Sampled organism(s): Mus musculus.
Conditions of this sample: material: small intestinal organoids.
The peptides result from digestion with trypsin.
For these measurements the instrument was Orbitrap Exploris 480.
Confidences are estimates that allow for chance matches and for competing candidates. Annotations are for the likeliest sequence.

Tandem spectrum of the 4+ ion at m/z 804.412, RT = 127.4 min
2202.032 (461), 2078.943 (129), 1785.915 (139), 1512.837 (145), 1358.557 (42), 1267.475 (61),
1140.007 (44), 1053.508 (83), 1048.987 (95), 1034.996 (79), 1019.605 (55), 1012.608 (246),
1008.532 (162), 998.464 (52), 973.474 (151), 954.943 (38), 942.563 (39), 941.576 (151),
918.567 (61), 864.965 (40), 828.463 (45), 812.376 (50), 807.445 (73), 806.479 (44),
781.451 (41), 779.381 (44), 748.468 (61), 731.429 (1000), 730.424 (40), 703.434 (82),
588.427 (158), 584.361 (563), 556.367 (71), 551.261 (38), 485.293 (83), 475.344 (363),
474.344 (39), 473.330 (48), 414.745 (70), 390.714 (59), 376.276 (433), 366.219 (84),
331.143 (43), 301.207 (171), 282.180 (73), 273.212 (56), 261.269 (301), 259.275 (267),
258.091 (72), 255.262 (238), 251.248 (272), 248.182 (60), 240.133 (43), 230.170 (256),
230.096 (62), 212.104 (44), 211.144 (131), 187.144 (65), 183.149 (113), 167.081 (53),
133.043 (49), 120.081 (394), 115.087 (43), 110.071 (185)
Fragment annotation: none made
Sequence: unassigned
Neutral mass: 3213.619 Da